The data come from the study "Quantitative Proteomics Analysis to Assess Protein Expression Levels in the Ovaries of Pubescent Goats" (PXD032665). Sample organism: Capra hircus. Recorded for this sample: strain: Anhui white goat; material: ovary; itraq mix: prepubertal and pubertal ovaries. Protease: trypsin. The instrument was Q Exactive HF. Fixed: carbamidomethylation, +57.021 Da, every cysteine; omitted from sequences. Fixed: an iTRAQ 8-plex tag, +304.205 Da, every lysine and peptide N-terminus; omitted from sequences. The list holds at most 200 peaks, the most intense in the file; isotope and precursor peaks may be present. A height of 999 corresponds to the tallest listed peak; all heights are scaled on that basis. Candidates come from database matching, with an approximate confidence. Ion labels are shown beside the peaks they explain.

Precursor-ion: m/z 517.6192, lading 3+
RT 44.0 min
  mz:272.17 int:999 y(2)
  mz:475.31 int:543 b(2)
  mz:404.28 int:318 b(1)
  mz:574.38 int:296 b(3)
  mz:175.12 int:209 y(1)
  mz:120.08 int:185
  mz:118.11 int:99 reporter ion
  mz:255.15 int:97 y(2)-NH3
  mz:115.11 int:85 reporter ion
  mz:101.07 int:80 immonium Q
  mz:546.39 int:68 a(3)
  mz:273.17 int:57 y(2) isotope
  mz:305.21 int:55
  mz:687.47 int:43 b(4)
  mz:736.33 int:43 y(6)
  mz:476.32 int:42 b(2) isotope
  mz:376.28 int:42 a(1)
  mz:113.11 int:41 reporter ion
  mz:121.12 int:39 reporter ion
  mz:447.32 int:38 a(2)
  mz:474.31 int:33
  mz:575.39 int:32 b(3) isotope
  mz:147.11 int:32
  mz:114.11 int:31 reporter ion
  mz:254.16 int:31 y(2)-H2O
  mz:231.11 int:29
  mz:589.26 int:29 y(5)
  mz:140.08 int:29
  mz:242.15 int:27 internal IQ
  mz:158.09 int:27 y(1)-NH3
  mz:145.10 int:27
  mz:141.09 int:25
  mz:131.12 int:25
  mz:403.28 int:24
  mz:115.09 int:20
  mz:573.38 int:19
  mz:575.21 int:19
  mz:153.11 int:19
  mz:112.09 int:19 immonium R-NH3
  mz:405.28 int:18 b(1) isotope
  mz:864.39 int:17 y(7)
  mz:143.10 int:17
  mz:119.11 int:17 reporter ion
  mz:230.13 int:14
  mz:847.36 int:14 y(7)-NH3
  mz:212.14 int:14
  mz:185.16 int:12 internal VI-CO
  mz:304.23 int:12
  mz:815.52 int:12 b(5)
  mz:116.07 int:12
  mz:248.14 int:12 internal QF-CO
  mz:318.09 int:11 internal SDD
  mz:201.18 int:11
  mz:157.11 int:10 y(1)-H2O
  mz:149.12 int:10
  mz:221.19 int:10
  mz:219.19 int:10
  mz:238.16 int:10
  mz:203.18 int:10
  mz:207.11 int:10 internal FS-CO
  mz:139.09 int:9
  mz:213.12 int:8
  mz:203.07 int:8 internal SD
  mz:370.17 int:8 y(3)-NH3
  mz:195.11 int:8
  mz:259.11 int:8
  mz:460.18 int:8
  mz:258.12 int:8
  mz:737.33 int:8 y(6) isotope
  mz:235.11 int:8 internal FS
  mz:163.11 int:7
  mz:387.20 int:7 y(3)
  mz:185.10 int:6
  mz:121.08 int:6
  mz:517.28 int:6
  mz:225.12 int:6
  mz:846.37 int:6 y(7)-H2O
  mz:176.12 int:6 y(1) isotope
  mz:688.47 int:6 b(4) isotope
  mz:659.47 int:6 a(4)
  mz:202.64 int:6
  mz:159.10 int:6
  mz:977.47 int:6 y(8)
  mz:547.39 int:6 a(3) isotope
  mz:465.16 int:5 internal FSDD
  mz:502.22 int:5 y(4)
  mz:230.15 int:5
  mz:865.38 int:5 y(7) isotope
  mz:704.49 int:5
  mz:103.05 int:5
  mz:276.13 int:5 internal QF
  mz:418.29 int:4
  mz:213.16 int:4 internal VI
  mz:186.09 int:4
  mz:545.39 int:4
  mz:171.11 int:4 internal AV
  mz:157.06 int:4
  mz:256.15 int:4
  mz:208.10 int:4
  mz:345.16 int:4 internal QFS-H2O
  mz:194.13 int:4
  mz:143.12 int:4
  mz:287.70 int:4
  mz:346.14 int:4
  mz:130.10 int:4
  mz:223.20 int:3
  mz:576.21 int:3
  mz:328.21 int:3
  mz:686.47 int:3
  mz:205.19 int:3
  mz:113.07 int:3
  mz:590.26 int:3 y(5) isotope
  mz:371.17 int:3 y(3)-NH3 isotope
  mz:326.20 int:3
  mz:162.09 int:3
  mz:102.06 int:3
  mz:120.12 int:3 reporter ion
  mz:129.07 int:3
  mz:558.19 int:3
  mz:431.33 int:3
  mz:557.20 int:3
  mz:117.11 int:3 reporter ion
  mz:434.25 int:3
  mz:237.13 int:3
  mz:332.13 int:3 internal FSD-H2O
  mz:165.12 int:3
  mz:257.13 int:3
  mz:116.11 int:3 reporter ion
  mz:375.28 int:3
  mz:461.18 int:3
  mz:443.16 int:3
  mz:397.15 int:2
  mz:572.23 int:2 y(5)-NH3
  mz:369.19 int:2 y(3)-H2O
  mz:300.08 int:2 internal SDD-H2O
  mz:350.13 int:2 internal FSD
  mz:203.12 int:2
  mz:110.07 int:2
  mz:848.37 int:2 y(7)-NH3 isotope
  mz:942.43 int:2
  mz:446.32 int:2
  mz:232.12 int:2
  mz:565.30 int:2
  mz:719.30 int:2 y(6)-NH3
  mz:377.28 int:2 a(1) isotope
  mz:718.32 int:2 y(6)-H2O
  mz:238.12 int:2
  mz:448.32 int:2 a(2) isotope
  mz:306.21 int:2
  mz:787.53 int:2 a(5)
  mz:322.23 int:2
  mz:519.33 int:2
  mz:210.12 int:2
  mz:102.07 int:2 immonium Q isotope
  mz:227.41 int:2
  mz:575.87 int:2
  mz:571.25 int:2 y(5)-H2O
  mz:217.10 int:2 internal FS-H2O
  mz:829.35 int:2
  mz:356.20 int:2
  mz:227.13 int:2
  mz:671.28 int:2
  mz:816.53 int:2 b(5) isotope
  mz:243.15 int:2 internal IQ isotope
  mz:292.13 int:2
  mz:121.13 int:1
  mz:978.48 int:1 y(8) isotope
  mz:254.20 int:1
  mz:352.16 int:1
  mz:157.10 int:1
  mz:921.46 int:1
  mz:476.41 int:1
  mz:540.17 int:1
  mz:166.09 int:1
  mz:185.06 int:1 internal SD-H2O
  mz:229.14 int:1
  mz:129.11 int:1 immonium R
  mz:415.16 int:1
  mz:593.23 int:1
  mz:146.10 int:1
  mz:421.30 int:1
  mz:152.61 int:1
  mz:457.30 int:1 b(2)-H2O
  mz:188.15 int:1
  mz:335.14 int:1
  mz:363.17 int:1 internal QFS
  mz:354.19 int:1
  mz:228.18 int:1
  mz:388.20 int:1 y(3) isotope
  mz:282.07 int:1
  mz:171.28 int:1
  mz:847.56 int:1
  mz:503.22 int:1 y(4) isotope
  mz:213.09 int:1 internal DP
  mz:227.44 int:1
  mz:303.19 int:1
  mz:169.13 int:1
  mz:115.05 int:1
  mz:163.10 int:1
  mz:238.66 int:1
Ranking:
  VAVIQFSDDPR - 0.99
Formula: C62[13C]7H111N18[15N]O21 | Monoisotopic mass: 1549.8407 Da | Share of listed intensity explained: 79%